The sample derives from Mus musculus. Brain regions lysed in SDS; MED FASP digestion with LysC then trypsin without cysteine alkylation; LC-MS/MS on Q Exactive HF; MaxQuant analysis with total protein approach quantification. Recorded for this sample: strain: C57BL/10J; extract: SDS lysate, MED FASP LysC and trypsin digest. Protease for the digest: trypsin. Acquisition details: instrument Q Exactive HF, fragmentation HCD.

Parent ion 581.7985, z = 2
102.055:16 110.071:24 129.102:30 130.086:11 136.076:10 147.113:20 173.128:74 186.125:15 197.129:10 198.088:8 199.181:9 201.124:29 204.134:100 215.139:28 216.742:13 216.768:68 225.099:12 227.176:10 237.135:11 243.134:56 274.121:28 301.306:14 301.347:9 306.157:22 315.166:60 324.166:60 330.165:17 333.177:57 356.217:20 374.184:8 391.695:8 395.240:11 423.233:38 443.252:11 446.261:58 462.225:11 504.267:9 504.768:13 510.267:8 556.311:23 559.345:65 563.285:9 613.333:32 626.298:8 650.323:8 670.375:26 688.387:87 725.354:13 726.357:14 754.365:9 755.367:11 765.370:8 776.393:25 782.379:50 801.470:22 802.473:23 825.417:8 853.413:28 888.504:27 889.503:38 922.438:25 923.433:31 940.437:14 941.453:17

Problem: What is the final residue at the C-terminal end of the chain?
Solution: K = lysine.

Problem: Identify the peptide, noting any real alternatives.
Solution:
1) GCLLYGPPGTGK, almost certain, 99%

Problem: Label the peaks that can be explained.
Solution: y2 (204.134), y7 (613.333), y1-H2O (129.102), b3 (274.121), y8 (776.393), y6 (556.311), y1 (147.113), b10-H2O (941.453), y2-H2O (186.125), y1-NH3 (130.086), Y immonium (136.076)
Probably co-isolated: VSHVSTGGGASLELLEGK (3+, m/z 580.98): b3 (324.166), y3 (333.177), b4 (423.233), y4 (446.261), b5 (510.267), y5 (559.345), y6 (688.387), b8 (725.354), b9 (782.379), y7 (801.470), b10 (853.413), y8 (888.504)